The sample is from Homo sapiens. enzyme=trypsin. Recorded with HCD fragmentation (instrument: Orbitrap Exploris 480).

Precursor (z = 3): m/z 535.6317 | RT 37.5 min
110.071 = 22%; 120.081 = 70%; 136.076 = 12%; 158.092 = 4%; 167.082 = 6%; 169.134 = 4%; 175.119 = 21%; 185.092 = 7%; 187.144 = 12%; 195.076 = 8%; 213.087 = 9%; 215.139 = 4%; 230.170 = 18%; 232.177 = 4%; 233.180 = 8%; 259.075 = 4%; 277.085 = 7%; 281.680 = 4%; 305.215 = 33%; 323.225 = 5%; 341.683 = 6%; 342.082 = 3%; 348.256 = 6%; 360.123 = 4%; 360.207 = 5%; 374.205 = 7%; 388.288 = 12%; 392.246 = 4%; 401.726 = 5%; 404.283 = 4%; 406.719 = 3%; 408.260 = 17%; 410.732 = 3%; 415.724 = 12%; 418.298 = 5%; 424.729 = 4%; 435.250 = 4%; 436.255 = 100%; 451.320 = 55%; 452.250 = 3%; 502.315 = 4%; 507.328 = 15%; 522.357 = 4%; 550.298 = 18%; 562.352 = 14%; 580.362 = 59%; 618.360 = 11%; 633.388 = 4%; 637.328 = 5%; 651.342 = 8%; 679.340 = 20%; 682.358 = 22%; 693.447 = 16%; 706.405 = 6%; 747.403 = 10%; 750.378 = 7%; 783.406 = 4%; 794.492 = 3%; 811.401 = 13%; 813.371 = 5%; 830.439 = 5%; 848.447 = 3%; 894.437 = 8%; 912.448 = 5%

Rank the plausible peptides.
[+304.2071]-MVM[+15.9949]ETIEK[+304.2071] [90%]; else [+304.2071]-M[+15.9949]VMETIEK[+304.2071] [10%]
The fragments leave the site open.

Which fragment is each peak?
| m/z | ion |
|---|---|
| 187.144 | int TI-CO |
| 215.139 | int TI |
| 259.075 | int M[+15.9949]E-H2O |
| 277.085 | int M[+15.9949]E |
| 281.680 | y2-H2O++ |
| 305.215 | whole tag |
| 408.260 | a1 |
| 436.255 | b1 |
| 451.320 | y1 |
| 507.328 | a2 |
| 562.352 | y2-H2O |
| 580.362 | y2 |
| 618.360 | b3-CH4SO |
| 682.358 | b3 |
| 693.447 | y3 |
| 747.403 | b4-CH4SO |
| 783.406 | a4 |
| 794.492 | y4 |
| 811.401 | b4 |
| 848.447 | b5-CH4SO |
| 894.437 | b5-H2O |
| 912.448 | b5 |

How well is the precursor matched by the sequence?
Theory gives m/z 535.6343; the error is then -4.8 ppm.

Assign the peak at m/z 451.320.
Peak at m/z 451.320, assigned y1: the last residue (K), charge 1+.